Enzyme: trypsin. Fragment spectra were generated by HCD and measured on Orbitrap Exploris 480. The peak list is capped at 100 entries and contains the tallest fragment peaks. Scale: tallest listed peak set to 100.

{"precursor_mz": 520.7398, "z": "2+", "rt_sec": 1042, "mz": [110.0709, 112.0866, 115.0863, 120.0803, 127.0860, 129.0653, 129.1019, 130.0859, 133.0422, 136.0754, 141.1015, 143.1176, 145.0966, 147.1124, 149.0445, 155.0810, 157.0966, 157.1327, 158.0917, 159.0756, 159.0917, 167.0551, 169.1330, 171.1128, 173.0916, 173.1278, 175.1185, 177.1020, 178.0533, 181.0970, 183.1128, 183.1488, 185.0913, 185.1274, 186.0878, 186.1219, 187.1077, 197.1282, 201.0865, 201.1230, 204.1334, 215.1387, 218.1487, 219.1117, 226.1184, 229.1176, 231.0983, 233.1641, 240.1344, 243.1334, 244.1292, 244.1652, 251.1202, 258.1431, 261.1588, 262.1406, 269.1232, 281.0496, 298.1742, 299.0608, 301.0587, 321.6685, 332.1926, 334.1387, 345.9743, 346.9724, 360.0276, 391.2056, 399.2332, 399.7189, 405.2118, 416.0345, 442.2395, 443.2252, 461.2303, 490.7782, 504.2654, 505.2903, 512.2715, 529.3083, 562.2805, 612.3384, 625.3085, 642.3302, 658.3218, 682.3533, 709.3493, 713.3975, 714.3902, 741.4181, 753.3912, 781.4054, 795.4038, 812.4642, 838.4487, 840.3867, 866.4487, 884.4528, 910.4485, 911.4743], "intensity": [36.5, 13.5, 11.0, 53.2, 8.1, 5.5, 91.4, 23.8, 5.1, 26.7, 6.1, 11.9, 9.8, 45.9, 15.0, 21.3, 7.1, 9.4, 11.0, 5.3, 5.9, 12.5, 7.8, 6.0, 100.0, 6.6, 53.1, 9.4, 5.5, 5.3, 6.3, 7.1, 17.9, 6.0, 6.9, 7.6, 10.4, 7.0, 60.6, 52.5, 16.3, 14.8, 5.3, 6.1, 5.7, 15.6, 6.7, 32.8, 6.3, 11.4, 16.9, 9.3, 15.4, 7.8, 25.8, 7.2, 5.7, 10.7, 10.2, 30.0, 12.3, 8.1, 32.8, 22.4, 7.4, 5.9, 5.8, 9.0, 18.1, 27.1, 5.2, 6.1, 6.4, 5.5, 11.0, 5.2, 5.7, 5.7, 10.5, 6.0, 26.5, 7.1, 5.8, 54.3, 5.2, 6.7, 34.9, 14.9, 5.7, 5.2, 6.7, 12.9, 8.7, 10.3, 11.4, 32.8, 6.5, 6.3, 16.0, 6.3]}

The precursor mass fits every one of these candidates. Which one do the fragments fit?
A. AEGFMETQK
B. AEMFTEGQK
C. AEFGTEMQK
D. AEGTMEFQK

Option B.

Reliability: 99%
Ion assignments:
| m/z | ion |
|---|---|
| 120.0803 | F immonium |
| 129.1019 | y1-H2O |
| 130.0859 | y1-NH3 |
| 147.1124 | y1 |
| 173.0916 | a2 |
| 201.0865 | b2 |
| 258.1431 | y2-NH3 |
| 332.1926 | y3 |
| 443.2252 | y4-H2O |
| 461.2303 | y4 |
| 562.2805 | y5 |
| 709.3493 | y6 |
| 840.3867 | y7 |